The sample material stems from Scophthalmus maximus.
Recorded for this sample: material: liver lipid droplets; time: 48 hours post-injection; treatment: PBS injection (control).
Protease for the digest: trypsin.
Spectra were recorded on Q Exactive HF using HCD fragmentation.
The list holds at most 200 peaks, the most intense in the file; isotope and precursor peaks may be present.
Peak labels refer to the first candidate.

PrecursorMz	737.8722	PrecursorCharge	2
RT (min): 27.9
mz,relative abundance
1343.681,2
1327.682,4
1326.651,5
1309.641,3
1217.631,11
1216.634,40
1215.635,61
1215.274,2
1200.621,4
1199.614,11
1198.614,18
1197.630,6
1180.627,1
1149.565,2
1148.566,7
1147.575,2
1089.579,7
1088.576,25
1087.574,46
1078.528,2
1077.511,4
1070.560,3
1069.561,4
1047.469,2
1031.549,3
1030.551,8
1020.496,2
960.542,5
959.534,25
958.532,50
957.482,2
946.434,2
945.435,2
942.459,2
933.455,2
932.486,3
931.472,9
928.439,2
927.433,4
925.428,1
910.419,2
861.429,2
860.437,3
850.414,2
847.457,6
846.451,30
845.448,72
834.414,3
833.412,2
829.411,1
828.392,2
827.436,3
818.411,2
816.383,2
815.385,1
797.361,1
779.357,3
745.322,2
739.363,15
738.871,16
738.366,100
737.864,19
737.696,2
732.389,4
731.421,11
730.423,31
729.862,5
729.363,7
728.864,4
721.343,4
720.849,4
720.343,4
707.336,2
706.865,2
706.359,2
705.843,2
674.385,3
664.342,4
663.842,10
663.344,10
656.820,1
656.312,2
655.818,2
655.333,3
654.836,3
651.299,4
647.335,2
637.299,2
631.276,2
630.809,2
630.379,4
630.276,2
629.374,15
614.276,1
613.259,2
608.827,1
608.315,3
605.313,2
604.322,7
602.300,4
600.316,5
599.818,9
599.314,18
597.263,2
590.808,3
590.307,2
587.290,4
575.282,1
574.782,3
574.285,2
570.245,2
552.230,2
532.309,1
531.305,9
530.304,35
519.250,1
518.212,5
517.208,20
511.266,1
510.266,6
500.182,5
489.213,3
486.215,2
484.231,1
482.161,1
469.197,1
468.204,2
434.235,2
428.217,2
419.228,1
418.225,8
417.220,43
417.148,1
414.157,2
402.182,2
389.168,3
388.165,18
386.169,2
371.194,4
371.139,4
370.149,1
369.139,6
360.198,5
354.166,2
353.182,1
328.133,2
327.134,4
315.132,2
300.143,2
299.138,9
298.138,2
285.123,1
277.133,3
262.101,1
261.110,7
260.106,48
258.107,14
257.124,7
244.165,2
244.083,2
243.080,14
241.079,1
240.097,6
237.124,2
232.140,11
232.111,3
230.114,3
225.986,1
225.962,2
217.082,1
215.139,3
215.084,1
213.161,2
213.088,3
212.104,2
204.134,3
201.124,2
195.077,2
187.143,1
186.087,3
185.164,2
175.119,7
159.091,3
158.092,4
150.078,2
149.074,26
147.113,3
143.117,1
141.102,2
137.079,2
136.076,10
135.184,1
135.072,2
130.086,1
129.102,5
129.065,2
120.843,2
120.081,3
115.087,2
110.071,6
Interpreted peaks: {"175.119": "y1 +R", "232.140": "y2 +G", "360.198": "y3 +Q", "417.220": "y4 +G", "530.304": "y5 +I", "629.374": "y6 +V", "730.423": "y7 +T", "845.448": "y8 +D", "958.532": "y9 +I", "1087.574": "y10 +E", "1215.635": "y11 +Q", "608.315": "y11^2", "1343.681": "y12 +Q", "260.106": "b2 +MQ", "388.165": "b3 +Q", "517.208": "b4 +E", "745.322": "b6 +ID", "945.435": "b8 +TV", "158.092": "y1-NH3", "827.436": "y8-H2O", "1069.561": "y10-H2O", "1197.630": "y11-H2O", "1198.614": "y11-NH3", "599.314": "y11-H2O^2", "663.344": "y12-H2O^2", "663.842": "y12-NH3^2", "243.080": "b2-NH3", "371.139": "b3-NH3", "500.182": "b4-NH3", "613.259": "b5-NH3", "927.433": "b8-H2O", "232.111": "a2", "489.213": "a4", "728.864": "parent-H2O^2", "729.363": "parent-NH3^2", "185.164": "internal VI-CO", "186.087": "internal GQ", "201.124": "internal TV", "213.161": "internal VI", "217.082": "internal DT", "230.114": "internal QE-CO", "240.097": "internal QE-H2O", "257.124": "internal QQ", "258.107": "internal QE", "353.182": "internal QEI-H2O", "371.194": "internal QEI", "386.169": "internal QQE", "244.083": "b2-NH3 isotope", "261.110": "b2 isotope", "389.168": "b3 isotope", "418.225": "y4 isotope", "419.228": "y4 2nd isotope", "518.212": "b4 isotope", "531.305": "y5 isotope", "532.309": "y5 2nd isotope", "599.818": "y11-H2O^2 isotope", "600.316": "y11-H2O^2 2nd isotope", "630.379": "y6 isotope", "664.342": "y12-NH3^2 isotope", "729.862": "parent-NH3^2 isotope", "731.421": "y7 isotope", "846.451": "y8 isotope", "847.457": "y8 2nd isotope", "928.439": "b8-H2O isotope", "959.534": "y9 isotope", "960.542": "y9 2nd isotope", "1070.560": "y10-H2O isotope", "1088.576": "y10 isotope", "1089.579": "y10 2nd isotope", "1199.614": "y11-NH3 isotope", "1200.621": "y11-NH3 2nd isotope", "1216.634": "y11 isotope", "1217.631": "y11 2nd isotope"}
Proposed peptide: MQQEIDTVIGQGR (0.99)
PTMs: none
Monoisotopic mass: 1473.7246 Da
Error: +3.6 ppm
Cleavages seen: 12 of 12
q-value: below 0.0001
Neutral mass: 1473.730 Da